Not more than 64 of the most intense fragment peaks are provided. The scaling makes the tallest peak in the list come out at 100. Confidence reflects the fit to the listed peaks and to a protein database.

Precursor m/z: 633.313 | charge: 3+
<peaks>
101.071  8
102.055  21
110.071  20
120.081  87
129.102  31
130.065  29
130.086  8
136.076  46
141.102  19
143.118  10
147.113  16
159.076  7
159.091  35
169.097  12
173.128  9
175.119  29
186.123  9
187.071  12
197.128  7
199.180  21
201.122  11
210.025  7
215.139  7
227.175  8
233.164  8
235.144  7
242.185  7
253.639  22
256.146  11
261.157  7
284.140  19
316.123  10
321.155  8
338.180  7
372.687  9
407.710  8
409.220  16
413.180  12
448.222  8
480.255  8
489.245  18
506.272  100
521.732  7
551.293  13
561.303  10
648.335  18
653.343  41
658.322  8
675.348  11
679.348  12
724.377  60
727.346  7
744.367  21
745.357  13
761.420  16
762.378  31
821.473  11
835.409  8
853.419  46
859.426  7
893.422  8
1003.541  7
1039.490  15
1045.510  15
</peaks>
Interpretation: (cam)-KFDLNSPWEAFPAYR
Confidence: 0.45
Other candidates: K(cam)FDLNSPWEAFPAYR [0.35]; KFD(cam)LNSPWEAFPAYR [0.10]
Too few site-determining ions to place the modification firmly.
Species: Mus musculus | Observed mass: 1896.917 Da
Peak assignments (best match):
m/z 102.055: E immonium
m/z 120.081: F immonium
m/z 136.076: Y immonium
m/z 141.102: int PA-CO
m/z 159.091: W immonium
m/z 169.097: int PA
m/z 175.119: y1
m/z 186.123: b1
m/z 253.639: y4^2
m/z 256.146: int PW-CO
m/z 284.140: int PW
m/z 321.155: y2-NH3
m/z 338.180: y2
m/z 372.687: b6-H2O^2
m/z 409.220: y3
m/z 413.180: int PWE
m/z 448.222: b3
m/z 489.245: y4-NH3
m/z 506.272: y4
m/z 561.303: b4
m/z 653.343: y5
m/z 658.322: b5-NH3
m/z 675.348: b5
m/z 724.377: y6
m/z 744.367: b6-H2O
m/z 745.357: b12^2
m/z 762.378: b6
m/z 835.409: y7-H2O
m/z 853.419: y7
m/z 859.426: b7
m/z 1039.490: y8
m/z 1045.510: b8

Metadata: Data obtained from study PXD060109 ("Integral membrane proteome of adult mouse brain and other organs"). Sampled organism(s): Mus musculus. Sample details: genotype: wild type; material: bladder; extract: integral membrane fraction (carbonate-extracted); time: adult. The protease used was trypsin.